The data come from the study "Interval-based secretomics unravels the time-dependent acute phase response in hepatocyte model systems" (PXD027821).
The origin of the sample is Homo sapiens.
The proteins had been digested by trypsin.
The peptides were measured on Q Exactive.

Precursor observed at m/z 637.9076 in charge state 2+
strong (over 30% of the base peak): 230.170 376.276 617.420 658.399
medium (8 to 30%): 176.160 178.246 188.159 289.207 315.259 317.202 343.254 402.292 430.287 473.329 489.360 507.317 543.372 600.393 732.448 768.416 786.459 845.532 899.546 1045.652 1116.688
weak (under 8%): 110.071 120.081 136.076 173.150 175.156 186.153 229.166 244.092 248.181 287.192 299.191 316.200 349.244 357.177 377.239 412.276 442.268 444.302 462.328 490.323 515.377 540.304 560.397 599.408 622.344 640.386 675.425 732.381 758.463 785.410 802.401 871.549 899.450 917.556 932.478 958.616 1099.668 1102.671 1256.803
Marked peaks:
- whole tag, 230.17
- internal DQ, 244.09
- a1+, 289.21
- b1+, 317.20
- internal LDQ, 357.18
- y1+, 376.28
- a2+, 402.29
- b2-H2O+, 412.28
- b2+, 430.29
- y2+, 489.36
- a3+, 515.38
- b3+, 543.37
- y3-H2O+, 599.41
- y3-NH3+, 600.39
- y3+, 617.42
- b4-H2O+, 640.39
- b4+, 658.40
- y4+, 732.45
- a5+, 758.46
- b5+, 786.46
- y5+, 845.53
- a6+, 871.55
- b6+, 899.55
- y6+, 958.62
Ranking:
* (tmt)-SLLDQLK(tmt): 99%
Modifications: a TMT 6/10/11-plex tag on the N-terminus and a TMT 6/10/11-plex tag on K7 | Elemental formula: C52[13C]8H105N11[15N]2O16 | Calculated monoisotopic mass: 1273.8011 Da | Error: -0.4 ppm | Cleavages seen: 6 of 6 | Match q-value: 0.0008 | From protein: N-alpha-acetyltransferase 25, NatB auxiliary subunit (NAA25, Q14CX7) | Location: 807-813 | Organism: Homo sapiens | Stretches of unproven order: none